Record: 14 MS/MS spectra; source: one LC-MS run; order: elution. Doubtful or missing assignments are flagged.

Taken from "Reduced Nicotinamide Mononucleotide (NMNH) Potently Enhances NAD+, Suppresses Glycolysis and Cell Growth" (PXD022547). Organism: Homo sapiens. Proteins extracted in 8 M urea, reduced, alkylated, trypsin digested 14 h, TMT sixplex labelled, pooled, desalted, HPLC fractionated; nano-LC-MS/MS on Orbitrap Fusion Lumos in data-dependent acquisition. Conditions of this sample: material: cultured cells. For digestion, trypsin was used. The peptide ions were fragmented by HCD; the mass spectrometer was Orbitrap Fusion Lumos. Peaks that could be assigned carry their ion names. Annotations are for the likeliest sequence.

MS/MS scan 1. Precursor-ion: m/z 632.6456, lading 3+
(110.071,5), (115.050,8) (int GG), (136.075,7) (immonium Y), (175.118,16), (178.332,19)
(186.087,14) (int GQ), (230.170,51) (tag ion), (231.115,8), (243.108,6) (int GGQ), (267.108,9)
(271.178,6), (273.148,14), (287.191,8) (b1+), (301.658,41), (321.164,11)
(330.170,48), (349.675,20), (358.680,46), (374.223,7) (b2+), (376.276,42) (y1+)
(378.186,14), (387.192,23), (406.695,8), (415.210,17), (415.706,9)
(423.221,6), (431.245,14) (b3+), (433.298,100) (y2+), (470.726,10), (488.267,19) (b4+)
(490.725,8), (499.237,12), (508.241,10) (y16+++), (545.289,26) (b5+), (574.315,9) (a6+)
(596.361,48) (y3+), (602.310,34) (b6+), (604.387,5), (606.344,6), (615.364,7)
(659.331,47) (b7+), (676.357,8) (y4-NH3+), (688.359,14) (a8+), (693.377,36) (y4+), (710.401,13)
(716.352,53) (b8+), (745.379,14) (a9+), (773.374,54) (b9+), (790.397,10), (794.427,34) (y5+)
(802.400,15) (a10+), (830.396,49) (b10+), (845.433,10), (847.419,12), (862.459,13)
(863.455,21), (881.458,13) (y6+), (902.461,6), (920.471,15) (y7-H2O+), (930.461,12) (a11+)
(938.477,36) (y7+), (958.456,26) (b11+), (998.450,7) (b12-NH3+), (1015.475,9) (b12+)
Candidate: [TMT6plex]-GSGGGGGGGGQGSTN[Ammonia-loss]YGK[TMT6plex]
Confidence: likely
Measured neutral mass: 1894.915 Da

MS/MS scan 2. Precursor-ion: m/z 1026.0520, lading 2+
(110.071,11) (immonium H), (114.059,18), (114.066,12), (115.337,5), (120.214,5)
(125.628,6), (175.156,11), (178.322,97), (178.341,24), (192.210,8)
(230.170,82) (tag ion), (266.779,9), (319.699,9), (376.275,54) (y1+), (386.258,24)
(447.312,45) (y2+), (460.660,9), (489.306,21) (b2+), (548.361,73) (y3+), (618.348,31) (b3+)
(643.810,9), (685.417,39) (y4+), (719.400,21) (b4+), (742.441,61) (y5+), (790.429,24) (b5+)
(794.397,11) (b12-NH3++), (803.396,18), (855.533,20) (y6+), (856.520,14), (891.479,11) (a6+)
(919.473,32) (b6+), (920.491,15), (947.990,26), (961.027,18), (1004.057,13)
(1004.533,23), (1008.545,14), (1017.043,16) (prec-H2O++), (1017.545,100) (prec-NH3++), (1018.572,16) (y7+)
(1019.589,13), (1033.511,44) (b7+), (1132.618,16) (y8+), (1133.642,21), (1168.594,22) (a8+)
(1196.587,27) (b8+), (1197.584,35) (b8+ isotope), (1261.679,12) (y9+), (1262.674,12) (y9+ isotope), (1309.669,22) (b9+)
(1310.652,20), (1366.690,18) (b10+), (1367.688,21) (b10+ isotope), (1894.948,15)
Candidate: MK[TMT6plex]ETAENYLGHTAK[TMT6plex]
Confidence: near certain
Chemical formula: C84[13C]8H149N21[15N]2O27S | Bond coverage: 12 of 13 | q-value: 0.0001 | Measured neutral mass: 2050.089 Da | Order not fixed by the main ion series: M1-K2

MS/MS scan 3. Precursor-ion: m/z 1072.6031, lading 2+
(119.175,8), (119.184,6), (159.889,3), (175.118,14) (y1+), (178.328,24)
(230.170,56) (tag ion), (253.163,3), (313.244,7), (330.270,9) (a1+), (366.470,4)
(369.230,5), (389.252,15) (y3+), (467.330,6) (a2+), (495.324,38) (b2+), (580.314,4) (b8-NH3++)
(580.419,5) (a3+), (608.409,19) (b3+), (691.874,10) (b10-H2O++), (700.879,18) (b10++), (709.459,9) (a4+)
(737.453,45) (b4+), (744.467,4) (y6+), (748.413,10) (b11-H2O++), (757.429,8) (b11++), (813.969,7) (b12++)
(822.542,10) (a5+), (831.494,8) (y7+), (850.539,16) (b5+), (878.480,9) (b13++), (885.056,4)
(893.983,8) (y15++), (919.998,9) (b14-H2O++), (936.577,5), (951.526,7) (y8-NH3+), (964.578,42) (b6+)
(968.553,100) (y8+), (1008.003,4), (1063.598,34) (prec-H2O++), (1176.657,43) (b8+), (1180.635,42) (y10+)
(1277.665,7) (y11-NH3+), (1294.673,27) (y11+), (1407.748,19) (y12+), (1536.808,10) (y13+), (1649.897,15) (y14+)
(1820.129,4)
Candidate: K[TMT6plex]HLEINPDHSIIETLR
Confidence: likely
Other candidates: [TMT6plex]-KHLEINPDHSIIETLR - long shot
The peaks do not settle the modification site.
Measured neutral mass: 2143.192 Da

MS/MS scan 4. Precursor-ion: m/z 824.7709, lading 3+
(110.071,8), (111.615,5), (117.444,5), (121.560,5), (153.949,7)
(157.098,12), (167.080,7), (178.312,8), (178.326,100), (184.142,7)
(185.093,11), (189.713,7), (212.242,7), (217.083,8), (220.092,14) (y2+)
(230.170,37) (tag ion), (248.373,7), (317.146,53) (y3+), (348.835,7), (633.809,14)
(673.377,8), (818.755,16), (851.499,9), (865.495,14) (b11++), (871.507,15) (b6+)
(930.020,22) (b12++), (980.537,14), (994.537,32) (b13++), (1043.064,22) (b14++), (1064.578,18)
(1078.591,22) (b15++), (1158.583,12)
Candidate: VVEK[TMT6plex]ADSWVEK[TMT6plex]EEPAPSN
Confidence: very likely
Chemical formula: C104[13C]8H176N24[15N]2O36 | Bond coverage: 7 of 17 | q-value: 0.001 | Measured neutral mass: 2471.291 Da | Order not fixed by the main ion series: V1-D6, S7-K11, S17-N18

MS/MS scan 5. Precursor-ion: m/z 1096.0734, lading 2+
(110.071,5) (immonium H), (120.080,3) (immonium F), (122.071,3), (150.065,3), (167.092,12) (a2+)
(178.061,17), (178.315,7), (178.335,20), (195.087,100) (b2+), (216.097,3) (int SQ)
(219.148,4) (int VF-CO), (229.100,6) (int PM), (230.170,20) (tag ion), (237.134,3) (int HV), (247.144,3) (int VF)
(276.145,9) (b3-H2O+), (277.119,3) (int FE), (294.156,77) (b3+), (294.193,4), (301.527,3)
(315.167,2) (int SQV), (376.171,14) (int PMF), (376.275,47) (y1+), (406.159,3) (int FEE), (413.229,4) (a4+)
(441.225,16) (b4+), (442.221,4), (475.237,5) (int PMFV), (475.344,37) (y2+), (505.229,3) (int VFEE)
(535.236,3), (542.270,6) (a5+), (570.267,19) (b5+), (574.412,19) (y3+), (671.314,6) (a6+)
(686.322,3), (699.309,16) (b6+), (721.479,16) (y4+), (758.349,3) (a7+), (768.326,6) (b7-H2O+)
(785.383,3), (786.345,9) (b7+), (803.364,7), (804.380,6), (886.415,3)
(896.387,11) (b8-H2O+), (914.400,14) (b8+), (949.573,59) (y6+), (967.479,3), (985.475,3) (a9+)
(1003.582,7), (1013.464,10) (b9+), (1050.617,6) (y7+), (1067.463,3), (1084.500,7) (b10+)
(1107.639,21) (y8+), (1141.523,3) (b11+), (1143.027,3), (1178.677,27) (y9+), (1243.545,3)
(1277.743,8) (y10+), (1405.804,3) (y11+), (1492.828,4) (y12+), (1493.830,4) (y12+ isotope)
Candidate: GHVFEESQVAGTPMFVVK[TMT6plex]
Confidence: near certain
Chemical formula: C97[13C]4H156N23[15N]O28S | Bond coverage: 15 of 17 | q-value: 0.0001 | Measured neutral mass: 2190.132 Da | Order not fixed by the main ion series: G1-H2, P13-M14

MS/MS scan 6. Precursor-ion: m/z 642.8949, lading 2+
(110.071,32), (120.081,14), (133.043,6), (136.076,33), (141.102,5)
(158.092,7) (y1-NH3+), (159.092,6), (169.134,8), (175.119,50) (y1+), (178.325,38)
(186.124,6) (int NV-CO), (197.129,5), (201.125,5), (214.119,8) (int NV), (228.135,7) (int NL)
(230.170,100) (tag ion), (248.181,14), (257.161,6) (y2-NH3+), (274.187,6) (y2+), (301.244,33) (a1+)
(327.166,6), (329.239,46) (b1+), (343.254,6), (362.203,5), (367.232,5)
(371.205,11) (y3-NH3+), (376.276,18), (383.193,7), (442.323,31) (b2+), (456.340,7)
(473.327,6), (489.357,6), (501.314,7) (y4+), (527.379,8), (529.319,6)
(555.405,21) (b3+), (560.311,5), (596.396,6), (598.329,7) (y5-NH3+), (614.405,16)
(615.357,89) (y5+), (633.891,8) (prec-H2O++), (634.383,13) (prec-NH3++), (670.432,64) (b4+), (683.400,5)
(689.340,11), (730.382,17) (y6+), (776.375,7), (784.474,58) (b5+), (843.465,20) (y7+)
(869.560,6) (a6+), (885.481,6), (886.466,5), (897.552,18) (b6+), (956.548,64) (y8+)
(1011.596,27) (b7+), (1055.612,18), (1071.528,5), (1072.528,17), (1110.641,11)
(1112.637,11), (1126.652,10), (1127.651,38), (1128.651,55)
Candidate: [TMT6plex]-VLLDNLNVR
Confidence: near certain
Chemical formula: C54[13C]4H102N15[15N]O16 | Bond coverage: 8 of 8 | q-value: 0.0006 | Measured neutral mass: 1283.775 Da | Peptide ends: one end was not made by the enzyme | Order not fixed by the main ion series: none

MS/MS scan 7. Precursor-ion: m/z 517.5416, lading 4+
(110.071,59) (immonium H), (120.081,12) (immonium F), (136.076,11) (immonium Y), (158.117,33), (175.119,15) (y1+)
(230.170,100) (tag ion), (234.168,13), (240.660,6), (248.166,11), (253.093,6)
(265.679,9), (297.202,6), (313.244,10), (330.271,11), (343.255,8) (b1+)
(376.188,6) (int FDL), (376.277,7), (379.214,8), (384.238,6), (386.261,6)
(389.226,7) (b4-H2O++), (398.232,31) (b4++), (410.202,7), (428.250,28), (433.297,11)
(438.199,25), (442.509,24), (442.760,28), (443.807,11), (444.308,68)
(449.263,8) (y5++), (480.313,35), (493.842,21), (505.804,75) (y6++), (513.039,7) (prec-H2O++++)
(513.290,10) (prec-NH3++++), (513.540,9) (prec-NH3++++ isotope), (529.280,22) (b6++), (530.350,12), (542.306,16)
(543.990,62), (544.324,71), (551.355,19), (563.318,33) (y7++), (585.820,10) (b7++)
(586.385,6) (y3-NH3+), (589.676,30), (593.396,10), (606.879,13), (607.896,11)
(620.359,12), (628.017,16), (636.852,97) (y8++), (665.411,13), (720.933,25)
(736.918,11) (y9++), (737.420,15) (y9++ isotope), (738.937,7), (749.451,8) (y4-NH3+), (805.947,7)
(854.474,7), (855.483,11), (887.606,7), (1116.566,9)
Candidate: [TMT6plex]-LDHK[Lactyl]FDLMYAK[TMT6plex]R
Confidence: likely
Measured neutral mass: 2066.137 Da

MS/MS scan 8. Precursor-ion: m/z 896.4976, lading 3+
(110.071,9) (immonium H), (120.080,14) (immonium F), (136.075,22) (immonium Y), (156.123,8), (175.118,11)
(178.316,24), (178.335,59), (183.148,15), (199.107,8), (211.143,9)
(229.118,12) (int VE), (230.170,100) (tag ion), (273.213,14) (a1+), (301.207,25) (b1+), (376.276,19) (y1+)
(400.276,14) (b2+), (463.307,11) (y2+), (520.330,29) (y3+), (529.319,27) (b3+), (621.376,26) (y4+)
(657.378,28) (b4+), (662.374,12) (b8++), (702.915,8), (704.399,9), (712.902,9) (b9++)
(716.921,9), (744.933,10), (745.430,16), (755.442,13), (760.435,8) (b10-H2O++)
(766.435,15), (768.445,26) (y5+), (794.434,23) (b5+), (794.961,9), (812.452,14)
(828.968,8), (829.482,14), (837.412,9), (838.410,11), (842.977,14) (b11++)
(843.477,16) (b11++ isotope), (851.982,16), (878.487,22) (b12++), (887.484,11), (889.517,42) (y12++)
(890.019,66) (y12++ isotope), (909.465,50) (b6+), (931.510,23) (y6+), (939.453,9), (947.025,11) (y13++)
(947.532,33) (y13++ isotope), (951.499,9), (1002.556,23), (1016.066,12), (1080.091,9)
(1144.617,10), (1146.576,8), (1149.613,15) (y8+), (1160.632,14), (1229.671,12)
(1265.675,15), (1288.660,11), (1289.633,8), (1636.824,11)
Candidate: [TMT6plex]-AVEQHN[Deamidated]GK[TMT6plex]TIFAYFTGSK[TMT6plex] picked at isotope +1
Confidence: very likely
Chemical formula: C115[13C]12H195N26[15N]3O34 | Bond coverage: 16 of 17 | Measured neutral mass: 2686.471 Da (M+1 peak) | Order not fixed by the main ion series: G7-K8

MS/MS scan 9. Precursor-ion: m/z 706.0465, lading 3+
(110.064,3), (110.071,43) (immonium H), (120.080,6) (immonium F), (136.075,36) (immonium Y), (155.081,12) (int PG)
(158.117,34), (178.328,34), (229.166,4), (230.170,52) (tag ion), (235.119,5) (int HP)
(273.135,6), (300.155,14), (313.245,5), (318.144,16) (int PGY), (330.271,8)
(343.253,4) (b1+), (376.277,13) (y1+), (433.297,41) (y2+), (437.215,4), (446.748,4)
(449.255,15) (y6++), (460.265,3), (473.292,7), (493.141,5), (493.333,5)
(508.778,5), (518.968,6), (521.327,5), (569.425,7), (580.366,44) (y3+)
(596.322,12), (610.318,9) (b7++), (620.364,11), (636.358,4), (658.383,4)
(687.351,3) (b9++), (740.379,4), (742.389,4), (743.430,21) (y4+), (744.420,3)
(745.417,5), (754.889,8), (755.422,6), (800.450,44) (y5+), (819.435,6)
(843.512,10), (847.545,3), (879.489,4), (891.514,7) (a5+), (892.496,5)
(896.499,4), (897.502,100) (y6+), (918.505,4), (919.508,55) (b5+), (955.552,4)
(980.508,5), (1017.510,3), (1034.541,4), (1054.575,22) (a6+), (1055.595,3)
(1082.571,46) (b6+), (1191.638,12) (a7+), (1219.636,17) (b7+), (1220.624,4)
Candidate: [TMT6plex]-INFDK[Lactyl]YHPGYFGK[TMT6plex]
Confidence: likely
Measured neutral mass: 2115.118 Da

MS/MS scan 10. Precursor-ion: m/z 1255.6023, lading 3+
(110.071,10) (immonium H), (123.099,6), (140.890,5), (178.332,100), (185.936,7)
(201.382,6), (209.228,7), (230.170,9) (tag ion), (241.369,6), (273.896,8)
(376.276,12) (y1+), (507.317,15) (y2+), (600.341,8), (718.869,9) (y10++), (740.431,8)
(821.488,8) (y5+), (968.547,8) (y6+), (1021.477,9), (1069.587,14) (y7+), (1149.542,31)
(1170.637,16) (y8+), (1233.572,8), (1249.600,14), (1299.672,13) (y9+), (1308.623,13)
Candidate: [TMT6plex]-C[Carbamidomethyl]PEALFQPC[Carbamidomethyl]FLGMESC[Carbamidomethyl]GIHETTFNSIMK[TMT6plex] picked at isotope +2
Confidence: very likely
Chemical formula: C159[13C]8H258N38[15N]2O48S5 | Bond coverage: 8 of 27 | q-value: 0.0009 | Measured neutral mass: 3763.785 Da (M+2 peak) | Order not fixed by the main ion series: C1-I18, N24-I26

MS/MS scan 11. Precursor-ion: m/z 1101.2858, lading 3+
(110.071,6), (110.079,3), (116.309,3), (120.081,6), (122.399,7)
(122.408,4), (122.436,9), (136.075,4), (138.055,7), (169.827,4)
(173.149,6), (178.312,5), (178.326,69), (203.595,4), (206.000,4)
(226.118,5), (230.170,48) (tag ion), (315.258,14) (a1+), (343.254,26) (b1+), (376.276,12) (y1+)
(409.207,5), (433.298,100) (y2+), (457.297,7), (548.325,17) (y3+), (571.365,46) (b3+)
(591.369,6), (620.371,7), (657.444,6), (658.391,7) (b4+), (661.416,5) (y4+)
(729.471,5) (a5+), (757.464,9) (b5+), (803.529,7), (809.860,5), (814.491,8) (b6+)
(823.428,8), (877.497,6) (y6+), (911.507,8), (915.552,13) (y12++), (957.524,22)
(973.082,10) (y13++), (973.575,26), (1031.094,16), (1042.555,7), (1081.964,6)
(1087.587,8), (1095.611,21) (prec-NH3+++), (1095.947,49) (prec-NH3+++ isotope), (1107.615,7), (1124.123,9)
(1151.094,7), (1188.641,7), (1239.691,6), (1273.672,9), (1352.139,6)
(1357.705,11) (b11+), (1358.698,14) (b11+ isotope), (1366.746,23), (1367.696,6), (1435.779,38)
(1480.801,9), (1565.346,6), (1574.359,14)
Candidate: [TMT6plex]-ILDSVGIEADDDRLNK[TMT6plex]VISELN[Deamidated]GK[TMT6plex]
Confidence: near certain
Chemical formula: C135[13C]12H248N33[15N]3O48 | Bond coverage: 12 of 23 | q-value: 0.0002 | Measured neutral mass: 3300.836 Da | Order not fixed by the main ion series: L2-D3, I7-D11, R13-I18, S19-E20

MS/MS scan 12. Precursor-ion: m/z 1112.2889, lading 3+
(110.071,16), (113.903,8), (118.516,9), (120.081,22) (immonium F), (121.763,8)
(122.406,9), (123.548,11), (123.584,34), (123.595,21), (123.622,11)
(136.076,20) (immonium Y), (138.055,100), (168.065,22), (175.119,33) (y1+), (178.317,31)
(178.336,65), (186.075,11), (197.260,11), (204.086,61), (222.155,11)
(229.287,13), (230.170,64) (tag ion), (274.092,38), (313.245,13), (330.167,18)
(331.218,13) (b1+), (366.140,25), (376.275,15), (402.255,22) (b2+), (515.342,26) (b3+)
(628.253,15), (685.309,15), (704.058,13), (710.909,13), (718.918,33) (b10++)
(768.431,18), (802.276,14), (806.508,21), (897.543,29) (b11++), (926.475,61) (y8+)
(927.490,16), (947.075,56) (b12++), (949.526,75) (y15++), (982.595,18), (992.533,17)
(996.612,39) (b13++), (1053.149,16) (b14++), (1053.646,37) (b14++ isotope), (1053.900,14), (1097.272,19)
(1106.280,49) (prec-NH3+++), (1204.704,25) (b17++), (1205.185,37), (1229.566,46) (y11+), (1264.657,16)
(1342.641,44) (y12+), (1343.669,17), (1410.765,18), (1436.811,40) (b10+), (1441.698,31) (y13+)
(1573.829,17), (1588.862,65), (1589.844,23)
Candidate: [TMT6plex]-TAIGK[TMT6plex]AGYTDK[TMT6plex]VVIGMDVAASEFFR picked at isotope +1
Confidence: very likely
Chemical formula: C143[13C]12H248N33[15N]3O42S | Bond coverage: 10 of 24 | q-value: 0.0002 | Measured neutral mass: 3333.845 Da (M+1 peak) | Order not fixed by the main ion series: G4-D10, G15-D17, V18-F24

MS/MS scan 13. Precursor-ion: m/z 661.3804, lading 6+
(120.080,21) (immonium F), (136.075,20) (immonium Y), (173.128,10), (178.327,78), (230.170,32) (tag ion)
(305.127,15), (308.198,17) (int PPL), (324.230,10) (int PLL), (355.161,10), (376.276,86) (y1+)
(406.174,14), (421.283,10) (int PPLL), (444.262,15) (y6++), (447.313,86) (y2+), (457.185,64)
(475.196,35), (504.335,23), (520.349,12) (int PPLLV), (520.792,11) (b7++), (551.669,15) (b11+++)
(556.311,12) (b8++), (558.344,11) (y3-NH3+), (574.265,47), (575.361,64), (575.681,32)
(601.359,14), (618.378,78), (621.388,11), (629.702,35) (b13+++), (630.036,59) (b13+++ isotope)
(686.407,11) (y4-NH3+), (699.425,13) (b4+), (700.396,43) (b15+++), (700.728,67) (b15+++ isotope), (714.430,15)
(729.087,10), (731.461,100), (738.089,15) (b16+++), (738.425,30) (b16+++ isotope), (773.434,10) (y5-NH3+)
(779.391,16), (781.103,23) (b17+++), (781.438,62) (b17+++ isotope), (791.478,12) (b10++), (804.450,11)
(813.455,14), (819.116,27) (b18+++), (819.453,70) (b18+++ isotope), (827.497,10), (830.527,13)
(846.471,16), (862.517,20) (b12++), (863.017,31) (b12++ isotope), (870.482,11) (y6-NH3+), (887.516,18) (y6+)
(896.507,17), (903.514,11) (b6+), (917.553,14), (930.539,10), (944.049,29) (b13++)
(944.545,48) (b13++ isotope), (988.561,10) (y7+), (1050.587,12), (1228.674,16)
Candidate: [TMT6plex]-LQEVFGHAIK[TMT6plex]AAYPDLENPPLLVTPSQQAK[TMT6plex] picked at isotope +1
Confidence: very likely
Chemical formula: C174[13C]12H296N41[15N]3O50 | Bond coverage: 16 of 29 | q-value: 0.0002 | Measured neutral mass: 3962.239 Da (M+1 peak) | Order not fixed by the main ion series: L1-V4, F5-G6, I9-K10, P14-D15, P19-V23, P25-Q28

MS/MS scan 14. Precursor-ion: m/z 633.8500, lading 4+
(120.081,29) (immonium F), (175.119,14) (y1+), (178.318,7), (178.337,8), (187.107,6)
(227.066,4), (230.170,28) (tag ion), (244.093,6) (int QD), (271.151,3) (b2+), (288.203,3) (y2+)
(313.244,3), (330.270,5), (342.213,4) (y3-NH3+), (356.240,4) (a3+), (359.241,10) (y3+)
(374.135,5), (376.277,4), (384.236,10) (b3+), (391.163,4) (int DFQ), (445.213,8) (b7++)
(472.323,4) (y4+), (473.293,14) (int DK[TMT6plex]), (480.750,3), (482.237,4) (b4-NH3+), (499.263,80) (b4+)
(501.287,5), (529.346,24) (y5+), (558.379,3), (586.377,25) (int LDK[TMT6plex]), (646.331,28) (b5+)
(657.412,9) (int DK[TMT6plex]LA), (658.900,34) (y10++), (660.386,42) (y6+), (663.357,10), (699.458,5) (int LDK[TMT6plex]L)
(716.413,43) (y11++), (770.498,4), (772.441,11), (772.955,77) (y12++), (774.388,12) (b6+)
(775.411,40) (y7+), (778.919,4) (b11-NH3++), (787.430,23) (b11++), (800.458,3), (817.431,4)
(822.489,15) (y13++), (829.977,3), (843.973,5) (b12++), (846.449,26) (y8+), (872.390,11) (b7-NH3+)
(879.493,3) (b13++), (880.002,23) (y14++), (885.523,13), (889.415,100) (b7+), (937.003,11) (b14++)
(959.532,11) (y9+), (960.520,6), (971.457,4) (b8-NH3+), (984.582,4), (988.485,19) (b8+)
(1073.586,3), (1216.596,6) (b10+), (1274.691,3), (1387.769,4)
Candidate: RNLDFQDVLDK[TMT6plex]LADMGIAIR
Confidence: near certain
Chemical formula: C108[13C]4H187N30[15N]O33S | Bond coverage: 18 of 19 | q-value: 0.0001 | Measured neutral mass: 2531.371 Da | Order not fixed by the main ion series: R1-N2